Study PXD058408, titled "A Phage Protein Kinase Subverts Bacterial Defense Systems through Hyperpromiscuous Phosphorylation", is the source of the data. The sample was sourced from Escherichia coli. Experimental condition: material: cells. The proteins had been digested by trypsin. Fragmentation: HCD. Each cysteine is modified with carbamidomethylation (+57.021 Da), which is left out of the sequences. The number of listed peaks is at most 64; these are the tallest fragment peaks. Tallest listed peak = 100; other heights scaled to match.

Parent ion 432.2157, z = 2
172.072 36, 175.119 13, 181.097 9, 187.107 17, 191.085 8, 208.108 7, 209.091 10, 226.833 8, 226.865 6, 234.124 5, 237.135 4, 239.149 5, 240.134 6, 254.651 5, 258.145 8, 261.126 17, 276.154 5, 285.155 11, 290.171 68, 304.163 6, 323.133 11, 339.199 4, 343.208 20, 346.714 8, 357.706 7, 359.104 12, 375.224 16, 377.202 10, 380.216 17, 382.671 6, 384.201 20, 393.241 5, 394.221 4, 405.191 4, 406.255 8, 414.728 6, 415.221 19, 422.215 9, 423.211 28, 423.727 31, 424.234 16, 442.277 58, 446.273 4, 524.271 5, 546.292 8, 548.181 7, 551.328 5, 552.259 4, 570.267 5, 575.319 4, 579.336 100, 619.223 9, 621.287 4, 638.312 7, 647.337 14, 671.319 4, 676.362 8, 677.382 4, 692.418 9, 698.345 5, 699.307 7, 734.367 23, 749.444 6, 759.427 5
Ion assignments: 208.108 (b2-18), 209.091 (b2-17), 258.145 (y2-18), 276.154 (y2), 323.133 (b3-17), 377.202 (y3), 423.211 (precursor-18^2), 524.271 (y4), 570.267 (b5-18), 621.287 (y5-17), 638.312 (y5), 699.307 (b6-18)
Suggested sequence: QPNFTEK, 90%
PTMs: none
Chemical formula: C38H58N10O13
Theoretical neutral mass: 862.4185 Da
Precursor mass error: -1.9 ppm
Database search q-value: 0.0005
Protein: Pyruvate dehydrogenase E1 component (aceE, P0AFG9)
Residues: 467-473
Taxon: Escherichia coli
Precursor neutral mass: 862.417 Da